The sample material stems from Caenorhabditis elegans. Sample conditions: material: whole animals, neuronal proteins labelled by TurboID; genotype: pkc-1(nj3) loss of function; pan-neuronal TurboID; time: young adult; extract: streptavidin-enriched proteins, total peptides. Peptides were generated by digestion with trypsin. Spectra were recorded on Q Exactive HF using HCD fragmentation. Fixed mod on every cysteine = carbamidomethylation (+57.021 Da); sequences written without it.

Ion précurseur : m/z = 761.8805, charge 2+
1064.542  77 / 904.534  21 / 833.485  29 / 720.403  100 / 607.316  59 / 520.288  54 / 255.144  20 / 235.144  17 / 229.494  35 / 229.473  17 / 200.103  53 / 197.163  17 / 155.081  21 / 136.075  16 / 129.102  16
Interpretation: GAAMQCAILSPTFR [0.99]
Error: +2.1 ppm; Intensity explained: 71%; From protein: Heat shock protein 110 (hsp-110, Q05036); Taxon: Caenorhabditis elegans; Measured neutral mass: 1521.746 Da; Residues whose order the peaks leave open: G1-A3, M4-Q5, P11-R14
Peak labels: 200.10 -> b3; 520.29 -> y4; 607.32 -> y5; 720.40 -> y6; 833.49 -> y7; 904.53 -> y8; 1064.54 -> y9